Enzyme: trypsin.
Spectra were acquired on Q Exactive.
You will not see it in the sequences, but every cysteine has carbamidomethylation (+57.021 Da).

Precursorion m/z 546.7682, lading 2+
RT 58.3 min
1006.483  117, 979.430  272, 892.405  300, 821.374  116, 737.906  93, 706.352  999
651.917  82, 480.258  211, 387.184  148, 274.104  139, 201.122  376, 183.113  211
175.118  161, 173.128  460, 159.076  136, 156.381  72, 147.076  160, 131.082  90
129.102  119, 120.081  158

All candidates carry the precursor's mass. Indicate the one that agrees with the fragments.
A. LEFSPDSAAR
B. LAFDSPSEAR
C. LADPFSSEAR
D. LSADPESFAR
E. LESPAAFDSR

D, LSADPESFAR.

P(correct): 99%
What each peak is: 706.35 (y6), 173.13 (a2), 201.12 (b2), 892.41 (y8), 979.43 (y9), 183.11 (b2-H2O), 480.26 (y4), 175.12 (y1), 120.08 (F immonium), 387.18 (b4), 274.10 (internal SAD), 159.08 (internal SA), 821.37 (y7), 131.08 (internal SA-CO)